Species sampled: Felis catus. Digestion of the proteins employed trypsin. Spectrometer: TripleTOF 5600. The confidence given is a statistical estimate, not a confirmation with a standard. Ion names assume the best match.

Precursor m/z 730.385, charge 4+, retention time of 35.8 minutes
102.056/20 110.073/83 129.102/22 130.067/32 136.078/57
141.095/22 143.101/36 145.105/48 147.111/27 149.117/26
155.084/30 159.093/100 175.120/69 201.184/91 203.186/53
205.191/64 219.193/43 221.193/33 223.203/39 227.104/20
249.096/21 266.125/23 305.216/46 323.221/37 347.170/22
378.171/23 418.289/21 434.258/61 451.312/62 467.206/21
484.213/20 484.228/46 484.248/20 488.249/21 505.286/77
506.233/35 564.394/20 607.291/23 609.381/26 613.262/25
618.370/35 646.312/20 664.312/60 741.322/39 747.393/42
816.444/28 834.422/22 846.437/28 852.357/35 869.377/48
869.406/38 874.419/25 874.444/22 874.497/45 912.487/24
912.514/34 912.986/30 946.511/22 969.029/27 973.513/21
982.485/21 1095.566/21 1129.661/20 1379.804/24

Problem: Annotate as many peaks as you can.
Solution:
y1 +R	175.120
y3 +GD	347.170
y4 +H	484.228
y5 +E	613.262
y6 +Q	741.322
y7 +Q	869.377
y8 +I	982.485
y9 +L	1095.566
b1 +[iTRAQ8plex]-E	434.258
b2 +A	505.286
b3 +L	618.370
b7	1379.804
b11^2+	912.487
b12^2+ +L	969.029
y4-NH3	467.206
y7-NH3	852.357
b5-H2O	816.444
p^3+	973.513
imm H	110.073
b11^2+ isotope	912.986

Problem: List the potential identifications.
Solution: [iTRAQ8plex]-EALESLK[iTRAQ8plex]EAEDLIQQEHGDR (confidence 99%)

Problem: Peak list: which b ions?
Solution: b1, b2, b3, b7, b11 and b12.

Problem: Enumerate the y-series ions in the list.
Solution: y1, y3, y4, y5, y6, y7, y8 and y9.